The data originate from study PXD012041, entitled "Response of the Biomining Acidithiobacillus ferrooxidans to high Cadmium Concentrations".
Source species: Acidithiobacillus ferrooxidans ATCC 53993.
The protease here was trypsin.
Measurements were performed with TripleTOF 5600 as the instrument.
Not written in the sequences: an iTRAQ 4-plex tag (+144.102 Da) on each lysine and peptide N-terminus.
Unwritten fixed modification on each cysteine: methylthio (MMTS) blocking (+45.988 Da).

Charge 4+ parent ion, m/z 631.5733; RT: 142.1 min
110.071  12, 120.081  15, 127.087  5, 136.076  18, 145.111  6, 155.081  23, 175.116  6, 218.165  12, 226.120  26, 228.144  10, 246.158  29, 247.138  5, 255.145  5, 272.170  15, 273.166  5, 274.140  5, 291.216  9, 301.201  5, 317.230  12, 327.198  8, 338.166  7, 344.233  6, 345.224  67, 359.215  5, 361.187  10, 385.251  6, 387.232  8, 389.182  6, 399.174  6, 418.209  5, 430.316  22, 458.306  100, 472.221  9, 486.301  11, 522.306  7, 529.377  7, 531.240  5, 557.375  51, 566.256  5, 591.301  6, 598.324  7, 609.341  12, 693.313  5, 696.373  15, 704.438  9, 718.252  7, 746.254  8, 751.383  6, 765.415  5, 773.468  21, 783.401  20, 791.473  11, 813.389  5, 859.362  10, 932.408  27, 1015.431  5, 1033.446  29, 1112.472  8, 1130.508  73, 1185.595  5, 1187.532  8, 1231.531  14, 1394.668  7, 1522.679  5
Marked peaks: 175.116 y1 +R; 272.170 y2 +P; 385.251 y3 +L; 522.306 y4 +H; 609.341 y5 +S; 696.373 y6 +S; 783.401 y7 +S; 932.408 y8 +C; 1033.446 y9 +T; 1130.508 y10 +P; 1231.531 y11 +T; 1522.679 y14 +GAY; 246.158 b1 +T; 345.224 b2 +V; 458.306 b3 +I; 557.375 b4 +V; 704.438 b5 +F; 791.473 b6 +S; 255.145 y2-NH3; 765.415 y7-H2O; 1015.431 y9-H2O; 1112.472 y10-H2O; 773.468 b6-H2O; 218.165 a1; 317.230 a2; 430.316 a3; 529.377 a4; 127.087 internal PG-CO; 155.081 internal PG; 389.182 internal PGAY; 110.071 H immonium; 120.081 F immonium; 136.076 Y immonium
Hits:
- TVIVFSLPGAYTPTCSSSHLPR, probability 0.99
PTMs: only the fixed ones
Monoisotopic mass: 2522.2783 Da
Explained intensity: 74%
Backbone bonds with an ion: 18 of 21
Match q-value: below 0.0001
Order not fixed by the main ion series: L7-P8, G9-Y11